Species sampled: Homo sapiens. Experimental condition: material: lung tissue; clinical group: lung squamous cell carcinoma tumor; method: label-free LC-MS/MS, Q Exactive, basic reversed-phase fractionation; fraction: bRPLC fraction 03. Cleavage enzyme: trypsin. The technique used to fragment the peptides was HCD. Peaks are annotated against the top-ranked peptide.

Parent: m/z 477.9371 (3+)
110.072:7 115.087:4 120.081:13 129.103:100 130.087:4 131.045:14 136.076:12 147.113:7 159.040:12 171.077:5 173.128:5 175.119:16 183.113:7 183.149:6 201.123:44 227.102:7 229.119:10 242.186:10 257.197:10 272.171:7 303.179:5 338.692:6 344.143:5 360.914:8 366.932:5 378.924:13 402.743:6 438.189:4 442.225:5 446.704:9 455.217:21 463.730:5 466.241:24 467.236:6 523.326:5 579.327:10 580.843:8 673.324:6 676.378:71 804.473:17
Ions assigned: 175.12 (y1 +R); 303.18 (y2 +Q); 466.24 (y3 +Y); 579.33 (y4 +I); 676.38 (y5 +P); 338.69 (y5++); 804.47 (y6 +K); 402.74 (y6++); 523.33 (y8++ +LK); 580.84 (y9++ +D); 159.04 (b1 +[+43.0058]-D); 131.05 (a1); 136.08 (immonium Y)
Candidate: [+43.0058]-DLDLKKPIYQR - confident, 99%
Mods: carbamylation on the N-terminus | Calculated monoisotopic mass: 1430.7882 Da | Precursor error: +0.9 ppm | Intensity explained: 38% | From protein: S-adenosylmethionine synthase isoform type-2 (MAT2A, P31153) | Organism: Homo sapiens